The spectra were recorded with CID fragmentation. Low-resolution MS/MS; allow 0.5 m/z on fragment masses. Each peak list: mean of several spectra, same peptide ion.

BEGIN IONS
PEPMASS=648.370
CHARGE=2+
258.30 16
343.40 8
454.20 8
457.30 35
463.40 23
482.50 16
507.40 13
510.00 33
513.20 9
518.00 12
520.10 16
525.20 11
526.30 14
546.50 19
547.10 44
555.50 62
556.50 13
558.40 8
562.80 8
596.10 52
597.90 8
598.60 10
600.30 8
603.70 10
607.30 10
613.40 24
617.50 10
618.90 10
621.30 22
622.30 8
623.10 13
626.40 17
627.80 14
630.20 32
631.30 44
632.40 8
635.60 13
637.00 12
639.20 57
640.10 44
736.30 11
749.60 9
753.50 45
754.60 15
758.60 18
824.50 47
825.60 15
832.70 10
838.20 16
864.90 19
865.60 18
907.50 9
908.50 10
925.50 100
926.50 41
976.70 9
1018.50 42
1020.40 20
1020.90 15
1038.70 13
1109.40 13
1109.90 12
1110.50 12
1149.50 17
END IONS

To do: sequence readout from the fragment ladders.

The 2+ precursor ion, m/z 648.370, has neutral mass 1294.725 Da.

Here is the y series, read from the C-terminus and starting from water plus a proton (19.018):
y? 526.30: +507.28 = residues not identified by this step
y? 753.50: +227.20 = maybe A + R, or K/Q + V, or L/I + N; order not shown
y? 824.50: +71.00 = A
y? 925.50: +101.00 = T
y? 1038.70: +113.20 = L/I
y? 1109.40: +70.70 = A
The whole peptide (MH+) lies 186.33 above the last y ion, matching maybe W, or A + D, or E + G, or S + V; order not shown

b ions: N-terminus first, starting mass one proton (1.007):
b? 907.50: +906.49 = residues not identified by this step
b? 1020.40: +112.90 = L/I
b? 1149.50: +129.10 = E
How far from the last b ion to MH+ minus water? 128.22 = K/Q

Given the precursor mass, the b ion at 907.50 and the y ion at 526.30 break bonds that are 137.06 apart: H

Together the steps give [186.33 Da]ALTA[227.20 Da]HLE(K/Q), with each open stretch written as its mass. L = Leu or Ile.

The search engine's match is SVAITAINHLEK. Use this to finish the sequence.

186.33: SV, 186.100 by calculation
227.20: IN, 227.127 by calculation
The peptide's calculated mass is 1294.725 Da.

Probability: 99%
Fragment matches: 463.40 (y8++), 525.20 (b6-H2O+), 526.30 (y4+), 555.50 (y10++), 639.20 (parent-H2O++), 736.30 (y6-NH3+), 753.50 (y6+), 754.60 (y6+ isotope), 824.50 (y7+), 825.60 (y7+ isotope), 907.50 (b9+), 925.50 (y8+), 926.50 (y8+ isotope), 1020.40 (b10+), 1038.70 (y9+), 1109.40 (y10+), 1149.50 (b11+)